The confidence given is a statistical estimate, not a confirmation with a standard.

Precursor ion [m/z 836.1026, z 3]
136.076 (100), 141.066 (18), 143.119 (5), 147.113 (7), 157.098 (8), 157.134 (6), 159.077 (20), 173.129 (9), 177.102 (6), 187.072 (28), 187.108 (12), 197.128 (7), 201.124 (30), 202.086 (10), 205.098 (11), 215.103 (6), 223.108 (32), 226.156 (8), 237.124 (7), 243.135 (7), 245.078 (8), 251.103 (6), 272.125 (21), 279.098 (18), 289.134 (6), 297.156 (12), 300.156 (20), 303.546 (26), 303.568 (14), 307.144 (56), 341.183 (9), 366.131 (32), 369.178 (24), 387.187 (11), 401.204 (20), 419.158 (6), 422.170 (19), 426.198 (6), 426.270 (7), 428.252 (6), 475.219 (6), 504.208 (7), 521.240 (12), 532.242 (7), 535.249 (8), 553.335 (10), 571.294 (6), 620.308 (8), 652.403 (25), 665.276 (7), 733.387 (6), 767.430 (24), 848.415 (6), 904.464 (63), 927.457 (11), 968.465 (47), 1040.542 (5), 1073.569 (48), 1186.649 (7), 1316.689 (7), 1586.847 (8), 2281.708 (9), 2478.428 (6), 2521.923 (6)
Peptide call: ADLSYDVGVSALEIPKDIVVN(deam)C(cam)K - 99%
Precursor error: +7.5 ppm | Share of listed intensity explained: 52% | Bonds covered: 14 of 22 | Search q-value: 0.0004 | Protein: Histidine-rich glycoprotein (hrg, A0A915VF08) | Position in protein: 223-245 | Organism: Equus caballus | Neutral mass: 2505.286 Da | Order taken from the database: A1-D2, Y5-D6, V7-V9, S10-E13, P15-K16
Identified fragments:
imm Y: 136.076
y2: 307.144
y9: 1073.569
internal-SYD: 366.131
b2: 187.072
internal-PKDIVV: 652.403
b4-18: 369.178
internal-DVG: 272.125
a2: 159.077
b3: 300.156
internal-SALE: 401.204
y3: 422.170
y4: 521.240
b4: 387.187
internal-PKDIV: 553.335
internal-PKD: 341.183
y14: 1586.847
y5: 620.308
b5-18: 532.242
y10: 1186.649
y4-17: 504.208
b6: 665.276
y1: 147.113
y6: 733.387
y7: 848.415
y2-18: 289.134

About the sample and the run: The sample under study is from Equus caballus. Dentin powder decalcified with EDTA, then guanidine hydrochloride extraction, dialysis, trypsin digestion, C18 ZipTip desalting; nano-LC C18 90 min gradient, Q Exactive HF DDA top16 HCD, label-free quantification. Sample details: material: dentin. Digestion of the proteins employed trypsin. Spectrometer: Q Exactive HF.